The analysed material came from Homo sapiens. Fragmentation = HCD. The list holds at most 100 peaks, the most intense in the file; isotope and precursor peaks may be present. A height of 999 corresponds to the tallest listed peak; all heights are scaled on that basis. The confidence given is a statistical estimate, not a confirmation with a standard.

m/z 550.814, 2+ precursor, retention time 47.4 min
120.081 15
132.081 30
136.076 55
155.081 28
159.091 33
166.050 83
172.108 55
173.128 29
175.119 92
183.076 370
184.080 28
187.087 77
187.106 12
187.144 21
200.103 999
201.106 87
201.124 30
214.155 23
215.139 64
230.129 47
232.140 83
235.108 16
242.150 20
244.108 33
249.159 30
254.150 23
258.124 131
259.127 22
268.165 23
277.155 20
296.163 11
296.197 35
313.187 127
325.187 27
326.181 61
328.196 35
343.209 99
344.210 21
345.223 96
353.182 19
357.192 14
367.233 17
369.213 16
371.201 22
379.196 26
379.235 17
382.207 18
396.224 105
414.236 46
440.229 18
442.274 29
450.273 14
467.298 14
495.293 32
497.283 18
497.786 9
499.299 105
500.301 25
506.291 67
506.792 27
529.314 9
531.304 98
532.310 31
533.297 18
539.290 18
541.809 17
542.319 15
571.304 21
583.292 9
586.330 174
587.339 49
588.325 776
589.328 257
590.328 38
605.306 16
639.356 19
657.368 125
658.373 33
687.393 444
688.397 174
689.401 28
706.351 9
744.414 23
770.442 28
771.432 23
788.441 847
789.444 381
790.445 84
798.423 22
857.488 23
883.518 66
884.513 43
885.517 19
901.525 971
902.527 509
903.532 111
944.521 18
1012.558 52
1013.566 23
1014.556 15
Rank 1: AQLTVGWLGR
Estimated confidence: 99%
Modified residues: none | Chemical formula: C50H81N15O13 | Bonds covered: 8 of 9 | Protein match: Histidine ammonia-lyase (HAL, P42357) | Position in protein: 20-29 | Protein's organism: Homo sapiens | Stretches of unproven order: A1-Q2
Ion assignments:
159.091: imm. W
172.108: a2
173.128: int. TV-CO
175.119: y1
183.076: b2-NH3
184.080: b2-NH3 isotope
187.144: int. LT-CO
200.103: b2
201.106: b2 isotope
201.124: int. TV
214.155: int. QL-CO
215.139: int. LT
232.140: y2
242.150: int. QL
244.108: int. GW
296.163: b3-NH3
313.187: b3
328.196: y3-NH3
345.223: y3
357.192: int. GWL
396.224: b4-H2O
414.236: b4
495.293: b5-H2O
506.291: y9-H2O^2+
506.792: y9-H2O^2+ isotope
531.304: y4
532.310: y4 isotope
541.809: precursor-H2O^2+
571.304: y5-NH3
588.325: y5
589.328: y5 isotope
590.328: y5 2nd isotope
687.393: y6
688.397: y6 isotope
689.401: y6 2nd isotope
788.441: y7
789.444: y7 isotope
790.445: y7 2nd isotope
883.518: y8-H2O
884.513: y8-H2O isotope
885.517: y8-H2O 2nd isotope
901.525: y8
902.527: y8 isotope
903.532: y8 2nd isotope
1012.558: y9-NH3
1013.566: y9-NH3 isotope